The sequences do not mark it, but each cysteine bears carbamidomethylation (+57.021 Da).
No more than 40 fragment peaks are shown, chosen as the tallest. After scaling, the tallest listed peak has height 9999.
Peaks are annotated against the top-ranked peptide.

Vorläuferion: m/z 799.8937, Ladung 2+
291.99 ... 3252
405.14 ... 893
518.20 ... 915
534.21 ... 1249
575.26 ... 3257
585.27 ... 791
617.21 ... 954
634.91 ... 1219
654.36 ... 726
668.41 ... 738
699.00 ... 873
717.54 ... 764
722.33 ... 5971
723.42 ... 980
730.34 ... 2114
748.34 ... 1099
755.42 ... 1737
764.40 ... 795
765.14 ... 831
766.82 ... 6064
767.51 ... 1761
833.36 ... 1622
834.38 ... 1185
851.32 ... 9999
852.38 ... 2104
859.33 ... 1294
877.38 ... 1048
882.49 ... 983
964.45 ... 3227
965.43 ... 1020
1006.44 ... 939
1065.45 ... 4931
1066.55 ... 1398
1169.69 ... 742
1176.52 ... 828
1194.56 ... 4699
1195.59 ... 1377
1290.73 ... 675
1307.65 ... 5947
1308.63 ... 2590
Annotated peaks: 518.20 is y4; 575.26 is y5; 722.33 is y6; 851.32 is y7; 964.45 is y8; 1065.45 is y9; 1194.56 is y10; 1307.65 is y11; 654.36 is y11 2+; 291.99 is b2; 405.14 is b3; 534.21 is b4; 748.34 is b6; 877.38 is b7; 833.36 is y7-H2O; 1176.52 is y10-H2O; 1290.73 is y11-NH3; 617.21 is b5-H2O; 730.34 is b6-H2O; 859.33 is b7-H2O; 1006.44 is b8-H2O; 723.42 is y6 13C; 852.38 is y7 13C; 965.43 is y8 13C; 1066.55 is y9 13C; 1308.63 is y11 13C
Rank 1: YQIETIEFGNEQK
Est. probability: 90%
Elemental formula: C71H107N17O25
Theoretical neutral mass: 1597.7624 Da
Matched intensity: 76%
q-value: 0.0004
Source protein: Uncharacterized protein (mhp565, Q5ZZZ2)
Residues whose order the peaks leave open: Y1-Q2, N10-K13

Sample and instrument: Organisms in this study: Mesomycoplasma hyopneumoniae 232 and Mycoplasma feriruminatoris. Conditions of this sample: strain: 232; material: cells; medium: Hayflick medium without glucose with 0.5% sodium pyruvate; time: 48 h growth. The digestion used trypsin. Spectra were acquired by CID fragmentation; the instrument was LTQ Orbitrap Velos. The fragment scans are low resolution (about ±0.5 m/z).